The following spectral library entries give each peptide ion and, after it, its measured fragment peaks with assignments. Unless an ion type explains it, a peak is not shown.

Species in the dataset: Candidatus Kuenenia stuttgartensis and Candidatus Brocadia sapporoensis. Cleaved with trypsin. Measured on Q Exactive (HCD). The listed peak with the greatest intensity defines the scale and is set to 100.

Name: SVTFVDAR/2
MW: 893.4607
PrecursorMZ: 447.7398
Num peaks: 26
72.0818 27 Imm-V
74.0610 8 Imm-T
88.0401 1 Imm-D
112.0877 2 Imm-R-NH3
120.0814 9 Imm-F
158.0927 4 y1-NH3
159.1134 100 a2
173.1290 2 internal VT-CO
175.1196 11 y1
187.1084 24 b2
201.1241 2 internal VT
215.1032 1 internal VD
221.1292 23 internal TF-CO
229.1309 3 y2-NH3
231.1140 2 internal TF-H2O
246.1569 61 y2
249.1243 9 internal TF
270.1457 4 b3-H2O
288.1564 3 b3
304.1644 1 y5^2
344.1570 3 y3-NH3
361.1839 7 y3
443.2283 1 y4-NH3
460.2532 13 y4
607.3214 8 y5
708.3700 20 y6
Match confidence: firm, 99%

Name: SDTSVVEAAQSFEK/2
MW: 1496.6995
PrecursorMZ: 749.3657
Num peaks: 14
120.0815 25 Imm-F
129.1029 100 y1-H2O
130.0870 13 y1-NH3
147.1134 24 y1
203.0669 9 b2
258.1456 9 y2-H2O
286.1055 5 b3-H2O
304.1157 6 b3
373.1378 7 b4-H2O
472.2040 6 b5-H2O
510.2580 10 y4
780.3945 7 y7
909.4339 10 y8
1008.5060 15 y9
Match confidence: good, 90%